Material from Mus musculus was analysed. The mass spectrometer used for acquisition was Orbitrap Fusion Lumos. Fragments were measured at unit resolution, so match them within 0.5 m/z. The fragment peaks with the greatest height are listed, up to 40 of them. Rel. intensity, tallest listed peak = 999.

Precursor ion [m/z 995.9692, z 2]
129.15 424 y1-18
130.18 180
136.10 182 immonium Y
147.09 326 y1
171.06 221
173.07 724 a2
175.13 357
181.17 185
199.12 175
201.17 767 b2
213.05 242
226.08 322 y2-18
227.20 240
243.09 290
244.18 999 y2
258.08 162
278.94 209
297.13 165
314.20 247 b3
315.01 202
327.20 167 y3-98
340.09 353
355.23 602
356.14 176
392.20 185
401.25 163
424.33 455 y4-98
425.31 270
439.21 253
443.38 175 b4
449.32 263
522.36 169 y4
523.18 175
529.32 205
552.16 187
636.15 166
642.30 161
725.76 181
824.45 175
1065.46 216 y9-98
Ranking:
1. SLLEGQEAHYNNLPT(ph)PK (99%)
Mods: phosphorylation on T15
Precursor mass error: +2.1 ppm
Matched intensity: 46%
Organism: Mus musculus
Measured neutral mass: 1989.924 Da
Stretches of unproven order: S1-L2, G5-L13, P14-T15